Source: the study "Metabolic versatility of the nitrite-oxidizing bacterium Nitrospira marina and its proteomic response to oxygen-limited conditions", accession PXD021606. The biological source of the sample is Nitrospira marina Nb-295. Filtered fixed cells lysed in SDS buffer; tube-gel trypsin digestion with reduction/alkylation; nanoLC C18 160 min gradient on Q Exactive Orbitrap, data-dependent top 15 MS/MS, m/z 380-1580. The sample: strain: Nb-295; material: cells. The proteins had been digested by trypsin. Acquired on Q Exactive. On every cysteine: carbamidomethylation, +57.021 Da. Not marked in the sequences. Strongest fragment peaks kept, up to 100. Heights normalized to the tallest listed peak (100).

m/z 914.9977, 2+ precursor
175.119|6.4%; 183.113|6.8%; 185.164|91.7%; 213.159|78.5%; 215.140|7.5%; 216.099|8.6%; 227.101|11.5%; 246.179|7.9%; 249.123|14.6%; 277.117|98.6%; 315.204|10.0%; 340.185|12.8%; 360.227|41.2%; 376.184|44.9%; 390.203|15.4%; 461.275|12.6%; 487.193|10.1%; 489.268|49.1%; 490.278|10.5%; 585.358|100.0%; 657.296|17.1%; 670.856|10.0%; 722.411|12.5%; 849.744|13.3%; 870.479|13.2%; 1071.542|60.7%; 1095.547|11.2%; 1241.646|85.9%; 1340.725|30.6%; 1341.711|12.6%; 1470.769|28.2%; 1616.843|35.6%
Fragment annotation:
185.164	a2
213.159	b2
227.101	int PE
246.179	y2
249.123	int FE-CO
277.117	int FE
340.185	int PEL
360.227	b3
376.184	int FEV
390.203	int IFE
461.275	a4
487.193	int SDFH
489.268	b4
585.358	y5
670.856	y12++
722.411	y6
1071.542	y9
1241.646	y11
1340.725	y12
1616.843	y14
ID: VIFEVGLSDFHPELVK
Estimated probability: 0.99
PTMs: none
Theoretical neutral mass: 1827.9771 Da
Bonds covered: 8 of 15
Source protein: Ribonuclease Y (rny, A0ABM8RJZ5)
Neutral mass: 1827.981 Da
Residues whose order the peaks leave open: V1-I2, G6-L7, S8-F10, P12-L14, V15-K16